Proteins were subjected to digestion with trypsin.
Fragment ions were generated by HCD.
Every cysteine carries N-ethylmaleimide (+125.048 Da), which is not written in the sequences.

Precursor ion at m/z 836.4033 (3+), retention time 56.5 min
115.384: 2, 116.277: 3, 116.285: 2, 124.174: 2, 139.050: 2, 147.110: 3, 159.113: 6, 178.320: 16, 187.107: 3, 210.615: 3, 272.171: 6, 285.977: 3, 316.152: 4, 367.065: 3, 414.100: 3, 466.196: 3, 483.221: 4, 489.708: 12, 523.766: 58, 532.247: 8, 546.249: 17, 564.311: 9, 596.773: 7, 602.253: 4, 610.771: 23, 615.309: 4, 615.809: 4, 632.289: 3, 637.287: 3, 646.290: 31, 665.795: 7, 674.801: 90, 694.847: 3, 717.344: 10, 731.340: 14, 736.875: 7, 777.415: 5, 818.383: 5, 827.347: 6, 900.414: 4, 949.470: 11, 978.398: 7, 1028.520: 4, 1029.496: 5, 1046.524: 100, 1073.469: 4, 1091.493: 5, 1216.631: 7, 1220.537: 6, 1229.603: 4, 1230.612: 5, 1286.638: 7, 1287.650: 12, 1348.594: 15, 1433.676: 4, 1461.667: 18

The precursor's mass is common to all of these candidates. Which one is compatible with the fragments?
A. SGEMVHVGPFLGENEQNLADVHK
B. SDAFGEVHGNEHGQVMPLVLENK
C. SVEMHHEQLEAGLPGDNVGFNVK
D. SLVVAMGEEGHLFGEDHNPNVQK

Best fit: C

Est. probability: 99%
Matched peaks:
147.110  y1
159.113  a2
187.107  b2
316.152  b3
483.221  int(PGDNV)
489.708  b8^2+
523.766  y10^2+
546.249  b9^2+
564.311  y5
602.253  b10-NH3^2+
610.771  b10^2+
637.287  b11-H2O^2+
646.290  b11^2+
665.795  b12-H2O^2+
674.801  b12^2+
731.340  b13^2+
777.415  y7
949.470  y9
978.398  b8
1028.520  y10-H2O
1029.496  y10-NH3
1046.524  y10
1073.469  b9-H2O
1091.493  b9
1216.631  y12
1220.537  b10
1348.594  b12
1433.676  a13
1461.667  b13